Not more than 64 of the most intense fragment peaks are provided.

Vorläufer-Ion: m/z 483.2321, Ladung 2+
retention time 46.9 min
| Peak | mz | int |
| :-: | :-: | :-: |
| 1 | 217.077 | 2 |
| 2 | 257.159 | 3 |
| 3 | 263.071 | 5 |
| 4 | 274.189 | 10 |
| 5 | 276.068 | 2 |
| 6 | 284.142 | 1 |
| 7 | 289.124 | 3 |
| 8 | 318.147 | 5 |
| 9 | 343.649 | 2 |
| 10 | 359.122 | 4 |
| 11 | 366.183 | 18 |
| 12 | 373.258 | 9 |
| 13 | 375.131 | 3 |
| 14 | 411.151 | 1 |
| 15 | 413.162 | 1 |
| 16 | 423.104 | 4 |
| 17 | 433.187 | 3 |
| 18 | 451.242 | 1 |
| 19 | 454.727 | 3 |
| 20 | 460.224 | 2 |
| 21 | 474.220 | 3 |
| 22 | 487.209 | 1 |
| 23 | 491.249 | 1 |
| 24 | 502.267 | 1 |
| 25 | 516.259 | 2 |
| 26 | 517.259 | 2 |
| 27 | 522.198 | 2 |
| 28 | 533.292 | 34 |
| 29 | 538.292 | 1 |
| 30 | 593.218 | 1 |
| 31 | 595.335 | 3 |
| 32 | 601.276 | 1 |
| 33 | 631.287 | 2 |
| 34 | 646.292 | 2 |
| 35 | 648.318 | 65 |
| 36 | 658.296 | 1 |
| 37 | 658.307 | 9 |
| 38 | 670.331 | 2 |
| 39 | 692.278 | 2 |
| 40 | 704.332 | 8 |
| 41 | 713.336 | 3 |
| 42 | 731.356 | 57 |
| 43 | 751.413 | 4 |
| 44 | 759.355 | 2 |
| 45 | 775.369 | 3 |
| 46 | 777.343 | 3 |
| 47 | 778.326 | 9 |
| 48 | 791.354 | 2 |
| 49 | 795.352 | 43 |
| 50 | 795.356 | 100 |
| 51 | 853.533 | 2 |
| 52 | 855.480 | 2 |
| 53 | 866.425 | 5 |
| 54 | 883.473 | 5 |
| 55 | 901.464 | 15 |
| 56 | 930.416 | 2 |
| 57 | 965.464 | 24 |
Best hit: GIM[+15.9949]DC[+57.0215]VVR (confidence 0.99)
Modifications: oxidation on M3 and carbamidomethylation on C5 | Calculated monoisotopic mass: 964.4470 Da | Precursor error: +2.7 ppm | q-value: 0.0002 | Neutral mass: 964.450 Da
Matched peaks: y2 +VR at 274.189; y3 +V at 373.258; y4 +C[+57.0215] at 533.292; y5 +D at 648.318; y6 +M[+15.9949] at 795.352; y7^2+ +I at 454.727; b3 +GIM[+15.9949] at 318.147; b6 +DC[+57.0215]V at 692.278; b7 +V at 791.354; y2-NH3 at 257.159; y4-NH3 at 516.259; y5-NH3 at 631.287; y6-CH4SO at 731.356; y6-H2O at 777.343; y6-NH3 at 778.326; p at 965.464; int M[+15.9949]DC[+57.0215] at 423.104

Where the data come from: Sample species: Xenopus laevis. The study asks which chromatin-bound and nuclear proteins interact with Polo-like kinase 1 during unperturbed DNA replication in Xenopus egg extracts. Sperm nuclei replicated in extract for 15 or 60 minutes were cross-linked, their chromatin was sheared, and it was immunoprecipitated with anti-Plk1 or pre-immune control serum before shotgun proteomics. Sample conditions: material: chromatin immunoprecipitate from sperm nuclei replicated in egg extract; extract: formaldehyde cross-linked chromatin immunoprecipitation, in-gel tryptic digest. Digestion enzyme: trypsin. Mass spectrometer: TripleTOF 4600.